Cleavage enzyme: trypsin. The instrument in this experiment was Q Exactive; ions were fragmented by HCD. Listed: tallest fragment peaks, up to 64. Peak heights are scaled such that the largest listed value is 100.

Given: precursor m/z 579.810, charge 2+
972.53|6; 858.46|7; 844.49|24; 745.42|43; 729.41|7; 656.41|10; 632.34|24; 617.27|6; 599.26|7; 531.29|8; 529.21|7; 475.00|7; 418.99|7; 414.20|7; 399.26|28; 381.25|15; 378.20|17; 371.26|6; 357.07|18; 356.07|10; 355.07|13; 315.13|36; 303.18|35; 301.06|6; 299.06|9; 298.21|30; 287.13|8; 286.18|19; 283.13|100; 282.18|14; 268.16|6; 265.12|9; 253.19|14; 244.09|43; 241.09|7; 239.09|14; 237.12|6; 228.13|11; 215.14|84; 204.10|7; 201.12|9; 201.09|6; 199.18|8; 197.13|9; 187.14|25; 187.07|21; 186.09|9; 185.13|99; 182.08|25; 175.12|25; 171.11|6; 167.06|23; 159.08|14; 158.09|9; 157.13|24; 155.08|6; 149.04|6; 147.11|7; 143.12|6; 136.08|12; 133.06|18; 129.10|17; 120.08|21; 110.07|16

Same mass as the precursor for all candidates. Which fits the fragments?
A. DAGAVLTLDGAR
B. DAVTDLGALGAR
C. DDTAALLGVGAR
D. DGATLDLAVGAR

Answer: A
Matches among the b and y ions: 10 for A, 4 for B, 2 for C and 3 for D.

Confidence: near certain, 99%
Assignments: y(1)-NH3 at 158.09, a(2) at 159.08, y(1) at 175.12, b(2) at 187.07, GAV internal at 228.13, b(3) at 244.09, a(4) at 287.13, y(3) at 303.18, b(4) at 315.13, b(5) at 414.20, y(5) at 531.29, y(6) at 632.34, y(7) at 745.42, y(8) at 844.49